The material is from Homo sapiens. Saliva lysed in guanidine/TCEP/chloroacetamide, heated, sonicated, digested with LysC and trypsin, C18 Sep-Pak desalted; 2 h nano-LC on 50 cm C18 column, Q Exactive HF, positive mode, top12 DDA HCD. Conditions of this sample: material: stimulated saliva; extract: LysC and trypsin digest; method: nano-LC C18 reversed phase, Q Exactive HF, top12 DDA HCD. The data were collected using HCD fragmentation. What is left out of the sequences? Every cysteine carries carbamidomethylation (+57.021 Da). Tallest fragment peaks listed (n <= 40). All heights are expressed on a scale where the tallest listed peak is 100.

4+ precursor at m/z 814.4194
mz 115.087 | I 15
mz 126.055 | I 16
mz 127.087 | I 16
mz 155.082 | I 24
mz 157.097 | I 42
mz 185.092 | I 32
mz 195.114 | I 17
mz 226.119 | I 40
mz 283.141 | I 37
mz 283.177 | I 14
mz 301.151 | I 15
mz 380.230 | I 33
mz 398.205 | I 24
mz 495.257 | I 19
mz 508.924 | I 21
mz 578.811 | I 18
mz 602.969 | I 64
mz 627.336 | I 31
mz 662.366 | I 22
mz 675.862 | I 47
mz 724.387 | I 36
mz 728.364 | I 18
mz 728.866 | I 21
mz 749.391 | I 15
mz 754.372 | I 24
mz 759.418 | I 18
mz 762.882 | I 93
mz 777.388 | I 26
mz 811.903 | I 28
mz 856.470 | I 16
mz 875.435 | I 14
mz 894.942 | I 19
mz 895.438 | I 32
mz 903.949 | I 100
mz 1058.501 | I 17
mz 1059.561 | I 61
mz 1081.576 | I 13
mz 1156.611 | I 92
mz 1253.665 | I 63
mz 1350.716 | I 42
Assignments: y3 +PQG 301.151; y4 +P 398.205; y5 +P 495.257; y8 +PQG 777.388; y11 +PGK 1059.561; y12 +P 1156.611; y12 2+ 578.811; y13 +P 1253.665; y13 2+ 627.336; y14 +P 1350.716; y14 2+ 675.862; y15 2+ +P 724.387; b2 +SP 185.092; b8 749.391; b16 2+ 762.882; b18 2+ +PQ 875.435; b19 2+ +G 903.949; y3-H2O 283.141; b16-NH3 2+ 754.372; b19-H2O 2+ 894.942; b19-NH3 2+ 895.438; a2 157.097; int PG-CO 127.087; int PG 155.082; int PP 195.114; int PQ 226.119; int PGK 283.177; int PPGK 380.230
Likeliest peptide: SPPGKPQGPPPQGGNQPQGPPPPPGKPQGPPPQG with an M+1 precursor
Confidence: 0.90
Modified residues: none; Molecular formula: C145H221N43O43; Explained intensity: 79%; Neutral mass: 3253.648 Da (M+1 peak)